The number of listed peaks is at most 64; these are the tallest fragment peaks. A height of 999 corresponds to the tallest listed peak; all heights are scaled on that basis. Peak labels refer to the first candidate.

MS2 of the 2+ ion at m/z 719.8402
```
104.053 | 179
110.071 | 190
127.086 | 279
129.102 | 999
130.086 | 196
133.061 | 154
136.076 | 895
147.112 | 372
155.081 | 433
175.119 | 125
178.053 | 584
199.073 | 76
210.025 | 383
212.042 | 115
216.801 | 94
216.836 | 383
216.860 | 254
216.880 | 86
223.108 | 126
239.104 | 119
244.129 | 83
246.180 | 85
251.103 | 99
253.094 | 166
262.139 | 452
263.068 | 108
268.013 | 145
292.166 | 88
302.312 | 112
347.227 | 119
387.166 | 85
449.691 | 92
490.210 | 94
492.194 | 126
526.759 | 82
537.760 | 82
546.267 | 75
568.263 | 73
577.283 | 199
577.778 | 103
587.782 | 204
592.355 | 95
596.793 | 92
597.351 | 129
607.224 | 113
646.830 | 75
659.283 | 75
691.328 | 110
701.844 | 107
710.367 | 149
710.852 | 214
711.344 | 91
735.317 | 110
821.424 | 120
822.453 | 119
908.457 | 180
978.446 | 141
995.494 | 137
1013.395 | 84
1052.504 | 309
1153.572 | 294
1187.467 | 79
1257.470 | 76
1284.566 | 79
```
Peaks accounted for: 147.112 y1 +K | 592.355 y5 | 821.424 y8 +GGD | 908.457 y9 +S | 995.494 y10 +S | 1052.504 y11 +G | 526.759 y11(2+) | 577.283 y12(2+) +T | 691.328 y14(2+) +PM | 155.081 b2 +GP | 387.166 b4 +MT | 129.102 y1-H2O | 130.086 y1-NH3 | 127.086 a2 | 104.053 immonium M
Candidates: {"GPMTGSSGGDR[+28.0313]GGFK": "85%", "another sequence or form": "15%"}
Modifications: dimethylation on R11; Formula: C59H95N19O21S; Calculated monoisotopic mass: 1437.6671 Da; Share of listed intensity explained: 32%; Bonds covered: 9 of 14; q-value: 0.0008; Source protein: TATA-binding protein-associated factor 2N (TAF15, Q92804); Organism: Homo sapiens; Neutral mass: 1437.666 Da

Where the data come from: The specimen is from Homo sapiens. Digestion enzyme: trypsin.